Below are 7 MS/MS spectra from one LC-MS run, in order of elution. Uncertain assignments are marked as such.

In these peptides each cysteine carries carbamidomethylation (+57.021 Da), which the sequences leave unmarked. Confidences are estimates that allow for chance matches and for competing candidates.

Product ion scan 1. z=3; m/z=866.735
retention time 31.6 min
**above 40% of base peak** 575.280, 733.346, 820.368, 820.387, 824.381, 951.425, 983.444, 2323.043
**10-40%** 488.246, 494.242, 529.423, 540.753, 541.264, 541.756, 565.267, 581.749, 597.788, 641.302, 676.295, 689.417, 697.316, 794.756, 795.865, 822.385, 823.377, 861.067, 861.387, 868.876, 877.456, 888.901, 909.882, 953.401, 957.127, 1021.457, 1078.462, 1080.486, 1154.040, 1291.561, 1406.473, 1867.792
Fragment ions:
488.246 → y(4)
575.280 → y(5) +S
733.346 → y(7) +SA
820.387 → y(8) +S
983.444 → y(9) +Y
1080.486 → y(10) +P
540.753 → y(10)++
824.381 → y(15)++
888.901 → y(16)++ +E
2323.043 → y(21)
822.385 → b(7)
951.425 → b(8) +E
1291.561 → b(11) +PQD
641.302 → b(6)-H2O
861.067 → precursor-NH3+++
676.295 → int(PGQTYE)
Top hit: FQPGQTYEPQDLNPYSSASPESR
ID confidence: very likely
Formula: C113H164N30O41 | Bonds covered: 10 of 22 | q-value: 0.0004 | Observed mass: 2597.183 Da

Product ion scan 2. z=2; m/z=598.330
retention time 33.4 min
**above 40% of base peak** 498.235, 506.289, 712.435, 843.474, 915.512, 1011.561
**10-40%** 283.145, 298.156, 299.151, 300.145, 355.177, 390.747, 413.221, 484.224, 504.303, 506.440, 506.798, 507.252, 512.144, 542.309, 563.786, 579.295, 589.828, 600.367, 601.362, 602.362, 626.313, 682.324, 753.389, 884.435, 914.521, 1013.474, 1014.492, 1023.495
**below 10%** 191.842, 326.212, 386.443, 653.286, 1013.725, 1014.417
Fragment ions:
712.435 → y(7)
843.474 → y(8) +M
914.521 → y(9) +A
1011.561 → y(10) +P
506.289 → y(10)++
484.224 → b(5)
579.295 → b(6)-H2O
413.221 → int(PAML)
Top hit: [Acetyl]-AAPAMLPGQAVK
ID confidence: very likely
Formula: C53H90N14O15S | Bonds covered: 4 of 11 | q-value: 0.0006 | Observed mass: 1194.645 Da

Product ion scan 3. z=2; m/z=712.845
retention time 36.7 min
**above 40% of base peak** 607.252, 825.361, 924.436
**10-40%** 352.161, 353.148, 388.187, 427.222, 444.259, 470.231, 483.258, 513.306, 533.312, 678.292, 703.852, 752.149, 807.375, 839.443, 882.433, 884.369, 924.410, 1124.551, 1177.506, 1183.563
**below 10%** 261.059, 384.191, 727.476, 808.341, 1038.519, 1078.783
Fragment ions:
607.252 → y(5)
678.292 → y(6) +A
825.361 → y(7) +F
924.436 → y(8) +V
1124.551 → y(10) +SI
388.187 → b(5)
808.341 → y(7)-NH3
483.258 → b(6)-H2O
703.852 → precursor-H2O++
Top hit: SGVGSIVFAGDMER
ID confidence: very likely
Formula: C60H97N17O21S | Bonds covered: 6 of 13 | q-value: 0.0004 | Observed mass: 1423.675 Da

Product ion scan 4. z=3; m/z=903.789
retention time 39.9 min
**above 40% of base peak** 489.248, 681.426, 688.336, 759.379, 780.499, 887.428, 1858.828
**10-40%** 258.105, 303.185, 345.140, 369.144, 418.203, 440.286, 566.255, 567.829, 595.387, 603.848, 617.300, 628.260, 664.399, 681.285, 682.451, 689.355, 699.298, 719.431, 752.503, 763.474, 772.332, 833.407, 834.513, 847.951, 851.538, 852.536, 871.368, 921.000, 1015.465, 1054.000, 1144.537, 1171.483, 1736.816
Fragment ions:
418.203 → y(4)
489.248 → y(5) +A
617.300 → y(6) +Q
688.336 → y(7) +A
759.379 → y(8) +A
887.428 → y(9) +Q
1144.537 → y(12) +GAE
1858.828 → y(20)
681.426 → b(6)
780.499 → b(7) +V
851.538 → b(8) +A
664.399 → b(6)-NH3
763.474 → b(7)-NH3
834.513 → b(8)-NH3
752.503 → a(7)
345.140 → int(AASD)
440.286 → int(LNLV)
852.536 → b(8) isotope
Top hit: VLQLNLVAPDAAASDSGAEQAAQADAGR
ID confidence: very likely
Formula: C112H185N35O43 | Bonds covered: 10 of 27 | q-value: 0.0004 | Observed mass: 2708.345 Da

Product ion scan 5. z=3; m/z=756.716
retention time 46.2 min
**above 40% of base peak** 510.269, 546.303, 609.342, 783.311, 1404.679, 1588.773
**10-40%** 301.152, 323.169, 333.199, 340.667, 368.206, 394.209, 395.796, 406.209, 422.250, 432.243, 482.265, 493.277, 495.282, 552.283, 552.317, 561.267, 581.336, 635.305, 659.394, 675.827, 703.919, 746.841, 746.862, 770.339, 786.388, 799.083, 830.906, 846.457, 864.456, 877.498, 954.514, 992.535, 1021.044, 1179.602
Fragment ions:
333.199 → y(2) +WK
546.303 → y(5) +AAA
659.394 → y(6) +L
877.498 → y(8) +AF
992.535 → y(9) +D
1404.679 → y(13)
1588.773 → y(15) +PS
510.269 → b(7)
609.342 → b(8) +V
864.456 → b(11) +APS
552.283 → y(10)-H2O++
786.388 → y(15)-NH3++
846.457 → b(11)-H2O
Top hit: AGPAAAAVAPSPEGEDAFLAAAWK
ID confidence: very likely
Formula: C103H154N26O32 | Bonds covered: 9 of 23 | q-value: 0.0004 | Observed mass: 2267.126 Da

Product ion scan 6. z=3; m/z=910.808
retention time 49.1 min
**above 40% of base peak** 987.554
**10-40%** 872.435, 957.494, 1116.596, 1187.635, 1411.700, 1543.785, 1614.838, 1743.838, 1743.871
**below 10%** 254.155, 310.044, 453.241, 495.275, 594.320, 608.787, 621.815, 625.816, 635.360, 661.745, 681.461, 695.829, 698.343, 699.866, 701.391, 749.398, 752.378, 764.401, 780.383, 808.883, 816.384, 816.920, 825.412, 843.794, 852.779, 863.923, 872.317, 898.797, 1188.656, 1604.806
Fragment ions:
987.554 → y(9)
1116.596 → y(10) +E
1187.635 → y(11) +A
594.320 → y(11)++
701.391 → y(13)++ +TL
957.494 → b(9)
621.815 → b(12)++ +GDI
1543.785 → b(15) +STL
1614.838 → b(16) +A
1743.871 → b(17) +E
872.435 → b(17)++
698.343 → b(7)-NH3
863.923 → b(17)-NH3++
Top hit: IASGEEKELGDISTLAEPGVVDM[Oxidation]LIK
ID confidence: toss-up
Observed mass: 2729.402 Da

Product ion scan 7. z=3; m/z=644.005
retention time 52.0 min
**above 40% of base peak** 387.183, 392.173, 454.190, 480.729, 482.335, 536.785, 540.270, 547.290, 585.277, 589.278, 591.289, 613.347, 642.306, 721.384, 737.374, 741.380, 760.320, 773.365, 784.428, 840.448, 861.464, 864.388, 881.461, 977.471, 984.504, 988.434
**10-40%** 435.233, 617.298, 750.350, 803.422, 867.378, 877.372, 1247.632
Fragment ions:
435.233 → y(3) +IM[Oxidation]R
750.350 → y(6) +DAE
864.388 → y(7) +N
977.471 → y(8) +I
585.277 → b(6)
840.448 → b(9) +VVG
617.298 → y(5)-H2O
480.729 → y(8)-NH3++
536.785 → y(9)-H2O++
721.384 → y(13)-NH3++
454.190 → b(5)-H2O
Top hit: AVGDELVVGLINDAEIM[Oxidation]R
ID confidence: very likely
Formula: C82H140N22O29S | Bonds covered: 6 of 17 | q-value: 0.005 | Observed mass: 1928.993 Da

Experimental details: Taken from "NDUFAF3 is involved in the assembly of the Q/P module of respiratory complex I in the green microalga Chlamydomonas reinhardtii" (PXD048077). The sample derives from Chlamydomonas reinhardtii. The study asks how mitochondrial complex I, including the ferredoxin bridge and carbonic anhydrase domain, is assembled in Chlamydomonas reinhardtii, focusing on the assembly factor NDUFAF3. Mitochondria from a strain with C-terminally 3xFLAG-tagged NDUFAF3 were used for anti-FLAG immunoprecipitations, compared with wild-type mitochondria. Protein G immunoprecipitations with or without TYKY antibodies were also run, and interacting proteins were identified by mass spectrometry. Sample conditions: material: purified mitochondria; extract: immunoprecipitation eluate. Proteins were proteolysed with trypsin. MS used: Q Exactive.